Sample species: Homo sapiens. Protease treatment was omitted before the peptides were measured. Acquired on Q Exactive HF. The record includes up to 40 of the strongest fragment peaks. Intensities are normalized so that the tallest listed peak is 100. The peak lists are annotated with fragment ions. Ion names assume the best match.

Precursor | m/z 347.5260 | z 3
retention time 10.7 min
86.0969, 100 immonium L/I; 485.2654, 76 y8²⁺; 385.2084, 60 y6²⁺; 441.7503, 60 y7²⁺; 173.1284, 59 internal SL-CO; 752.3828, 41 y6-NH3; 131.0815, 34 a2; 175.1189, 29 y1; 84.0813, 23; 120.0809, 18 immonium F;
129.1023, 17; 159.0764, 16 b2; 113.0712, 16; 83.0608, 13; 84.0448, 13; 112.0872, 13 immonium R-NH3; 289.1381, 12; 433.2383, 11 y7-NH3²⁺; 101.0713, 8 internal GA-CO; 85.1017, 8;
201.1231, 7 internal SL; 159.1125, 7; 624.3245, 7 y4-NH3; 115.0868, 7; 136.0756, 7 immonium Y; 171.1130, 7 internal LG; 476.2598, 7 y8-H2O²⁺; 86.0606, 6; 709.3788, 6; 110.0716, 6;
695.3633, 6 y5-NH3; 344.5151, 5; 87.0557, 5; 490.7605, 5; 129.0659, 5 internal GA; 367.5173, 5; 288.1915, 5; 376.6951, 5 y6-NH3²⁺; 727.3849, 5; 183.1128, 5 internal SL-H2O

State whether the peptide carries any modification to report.
None to report.

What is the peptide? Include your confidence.
ASLGARFYR, probability 98%

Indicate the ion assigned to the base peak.
The peak at m/z 86.0969 belongs to immonium L/I, i.e. the immonium ion of leucine or isoleucine.

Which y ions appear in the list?
y1, y6, y7 and y8.

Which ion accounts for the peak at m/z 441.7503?
Peak m/z 441.7503 -> y7²⁺: the last 7 residues (LGARFYR), charge 2+.

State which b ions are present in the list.
b2.